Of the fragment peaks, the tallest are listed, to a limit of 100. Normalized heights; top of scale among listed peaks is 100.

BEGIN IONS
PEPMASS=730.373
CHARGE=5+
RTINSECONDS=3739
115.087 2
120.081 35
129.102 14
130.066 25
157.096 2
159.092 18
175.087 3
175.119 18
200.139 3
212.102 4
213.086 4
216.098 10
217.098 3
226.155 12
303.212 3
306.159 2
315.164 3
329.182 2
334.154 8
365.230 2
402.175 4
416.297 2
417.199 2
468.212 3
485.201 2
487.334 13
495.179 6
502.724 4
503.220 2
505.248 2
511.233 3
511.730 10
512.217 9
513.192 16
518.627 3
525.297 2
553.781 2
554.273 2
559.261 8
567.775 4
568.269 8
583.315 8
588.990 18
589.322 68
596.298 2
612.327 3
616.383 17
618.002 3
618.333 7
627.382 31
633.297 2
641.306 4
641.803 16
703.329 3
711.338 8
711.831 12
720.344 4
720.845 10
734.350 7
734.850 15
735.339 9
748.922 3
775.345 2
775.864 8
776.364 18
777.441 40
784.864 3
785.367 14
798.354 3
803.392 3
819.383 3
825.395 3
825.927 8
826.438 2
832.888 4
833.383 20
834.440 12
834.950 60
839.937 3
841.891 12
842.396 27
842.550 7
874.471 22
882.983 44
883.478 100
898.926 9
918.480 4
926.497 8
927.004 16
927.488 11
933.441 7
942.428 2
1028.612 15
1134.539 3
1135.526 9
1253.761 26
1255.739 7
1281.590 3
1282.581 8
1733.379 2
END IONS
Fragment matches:
175.119,y1
303.212,y2
416.297,y3
487.334,y4
616.383,y5
365.230,y6++
842.550,y7
1028.612,y9
1253.761,y11
627.382,y11++
748.922,y14++
777.441,y15++
518.627,y15+++
882.983,y17++
588.990,y17+++
926.497,y18++
618.002,y18+++
798.354,b8
468.212,b9++
511.730,b10++
1135.526,b11
568.269,b11++
1282.581,b12
641.803,b12++
734.850,b13++
785.367,b14++
842.396,b15++
898.926,b16++
942.428,b17++
200.139,y3-NH3++
874.471,y17-NH3++
502.724,b10-H2O++
503.220,b10-NH3++
559.261,b11-H2O++
633.297,b12-NH3++
776.364,b14-H2O++
833.383,b15-H2O++
933.441,b17-H2O++
212.102,int(PN)
216.098,int(TN)
226.155,int(PK)
306.159,int(FW-CO)
315.164,int(NLS)
329.182,int(TNL)
334.154,int(FW)
402.175,int(WTN)
120.081,immonium F
159.092,immonium W
927.004,y18++ 13C
Candidates:
- FN[+0.9840]GGGHINHSIFWTNLSPNGGGEPKGELLEAIKR | 90%
- FNGGGHIN[+0.9840]HSIFWTNLSPNGGGEPKGELLEAIKR | 5%
The fragments leave the site open.
PTMs: deamidation on N2
Molecular formula: C163H247N47O49
Calculated mass: 3646.8281 Da
Share of listed intensity explained: 53%
Bonds covered: 21 of 33
Protein: Superoxide dismutase [Mn], mitochondrial (SOD2, P04179)
Location: 90-123
Organism: Homo sapiens
Neutral mass: 3646.829 Da
Order taken from the database: F1-N8, P18-N19, G21-E23, P24-K25, G26-E27

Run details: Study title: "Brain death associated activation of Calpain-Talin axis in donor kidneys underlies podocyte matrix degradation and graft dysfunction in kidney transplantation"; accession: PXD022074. In terms of species, the sample is from Homo sapiens. Recorded for this sample: run type: fraction series; material: kidney cortex biopsy, pooled; fraction: gel slice 20. Proteolysis was carried out with trypsin. The mass spectrometer used for acquisition was Q Exactive HF.